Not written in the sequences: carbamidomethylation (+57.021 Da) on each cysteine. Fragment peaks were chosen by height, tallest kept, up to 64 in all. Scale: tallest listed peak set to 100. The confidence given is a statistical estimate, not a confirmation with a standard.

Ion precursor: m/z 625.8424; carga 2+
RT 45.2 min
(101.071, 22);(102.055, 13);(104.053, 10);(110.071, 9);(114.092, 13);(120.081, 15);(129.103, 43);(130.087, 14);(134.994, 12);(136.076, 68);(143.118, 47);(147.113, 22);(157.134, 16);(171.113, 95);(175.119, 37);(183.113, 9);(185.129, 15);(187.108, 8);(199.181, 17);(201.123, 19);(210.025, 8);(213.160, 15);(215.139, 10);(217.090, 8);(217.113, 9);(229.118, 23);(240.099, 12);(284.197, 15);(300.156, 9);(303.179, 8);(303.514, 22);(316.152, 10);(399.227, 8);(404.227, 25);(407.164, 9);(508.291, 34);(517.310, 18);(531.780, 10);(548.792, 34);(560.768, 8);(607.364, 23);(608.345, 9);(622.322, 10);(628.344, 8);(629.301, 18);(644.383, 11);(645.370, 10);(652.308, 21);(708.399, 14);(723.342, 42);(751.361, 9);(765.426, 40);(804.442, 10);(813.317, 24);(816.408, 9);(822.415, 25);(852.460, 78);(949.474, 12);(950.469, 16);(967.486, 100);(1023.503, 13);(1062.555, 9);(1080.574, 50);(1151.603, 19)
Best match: VALDSGTVGYIR - high, 99%
Modified residues: none
Molecular formula: C55H91N15O18
Bonds covered: 9 of 11
Source protein: SpoIID/LytB domain-containing protein (KB449_07910, A0ABT6TDH8)
Position in protein: 446-457
Observed mass: 1249.670 Da
Order taken from the database: G9-I11
Fragment annotation:
175.12	y1
508.29	y4
607.36	y5
708.40	y6
765.43	y7
852.46	y8
967.49	y9
1080.57	y10
1151.60	y11
171.11	b2
284.20	b3
399.23	b4
949.47	y9-H2O
950.47	y9-NH3
1062.56	y10-H2O
531.78	y10-H2O^2+
143.12	a2
157.13	int AL-CO
183.11	int TV-H2O
185.13	int AL
201.12	int TV
229.12	int LD
300.16	int ALD
316.15	int LDS
136.08	Imm-Y
Apparently also in the isolation window: GTHSPSMDIQVASNFER/3 at m/z 625.96, with y5 652.31, y6 723.34, b8 813.32, y7 822.42

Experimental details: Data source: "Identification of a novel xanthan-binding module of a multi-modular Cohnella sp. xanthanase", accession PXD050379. Derived from Cohnella sp. Recorded for this sample: strain: 56 VKM B-36720; genome: JAZDQE000000000; material: culture supernatant (secretome); extract: in-gel tryptic digest. Protein digestion was performed with trypsin. These are HCD spectra acquired on Q Exactive HF.